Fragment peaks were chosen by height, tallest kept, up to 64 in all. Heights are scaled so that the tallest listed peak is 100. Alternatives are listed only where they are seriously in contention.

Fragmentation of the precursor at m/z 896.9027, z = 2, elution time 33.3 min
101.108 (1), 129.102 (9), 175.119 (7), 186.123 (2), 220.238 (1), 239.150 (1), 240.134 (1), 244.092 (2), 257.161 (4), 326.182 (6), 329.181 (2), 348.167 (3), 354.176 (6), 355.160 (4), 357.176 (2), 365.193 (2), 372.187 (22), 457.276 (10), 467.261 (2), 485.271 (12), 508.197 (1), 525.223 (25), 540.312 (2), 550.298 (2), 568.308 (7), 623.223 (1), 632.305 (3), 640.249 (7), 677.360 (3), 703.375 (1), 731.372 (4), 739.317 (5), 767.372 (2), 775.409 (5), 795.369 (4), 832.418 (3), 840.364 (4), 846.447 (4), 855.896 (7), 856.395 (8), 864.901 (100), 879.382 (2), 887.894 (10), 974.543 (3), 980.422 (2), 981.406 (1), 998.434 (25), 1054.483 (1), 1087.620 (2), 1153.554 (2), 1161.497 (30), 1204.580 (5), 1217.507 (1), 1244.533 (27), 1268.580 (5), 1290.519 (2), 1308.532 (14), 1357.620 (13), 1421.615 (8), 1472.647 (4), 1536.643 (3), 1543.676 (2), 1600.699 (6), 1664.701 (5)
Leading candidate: KGADIM[+15.9949]YTGTVDC[+57.0215]W[+3.9949]R (highly likely)
PTMs: oxidation on M6, carbamidomethylation on C13 and oxidation to kynurenine on W14; Calculated mass: 1791.7920 Da; Precursor error: -0.6 ppm
Annotation:
ion	m/z
y1	175.12
y2	365.19
y3	525.22
y4	640.25
y5	739.32
y6	840.36
y8	998.43
y9	1161.50
y10	1308.53
y11	1421.62
y12	1536.64
y14	1664.70
b2	186.12
b3	257.16
b4	372.19
b5	485.27
b6	632.31
b7	795.37
b10	1054.48
b11	1153.55
b12	1268.58
y2-NH3	348.17
y3-NH3	508.20
y4-NH3	623.22
y8-H2O	980.42
y8-NH3	981.41
y10-CH4SO	1244.53
y10-H2O	1290.52
y11-CH4SO	1357.62
y12-CH4SO	1472.65
y13-CH4SO	1543.68
y14-CH4SO	1600.70
b3-H2O	239.15
b3-NH3	240.13
b4-H2O	354.18
b4-NH3	355.16
b5-H2O	467.26
b6-CH4SO	568.31
b7-CH4SO	731.37
b8-CH4SO	832.42
b8-NH3	879.38
b12-CH4SO	1204.58
a1	101.11
a5	457.28
a7	767.37
prec-CH4SO++	864.90
prec-H2O++	887.89
internal GAD	244.09
internal GADI	357.18

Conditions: In terms of species, the sample is from Homo sapiens. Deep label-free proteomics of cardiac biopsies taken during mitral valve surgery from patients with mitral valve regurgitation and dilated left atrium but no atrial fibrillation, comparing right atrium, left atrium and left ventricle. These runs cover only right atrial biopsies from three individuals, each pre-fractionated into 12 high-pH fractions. Experimental condition: material: right atrium biopsy; clinical group: mitral valve regurgitation; fraction: 4. The peptides result from digestion with trypsin. Fragmentation was carried out by HCD, with Q Exactive as the instrument.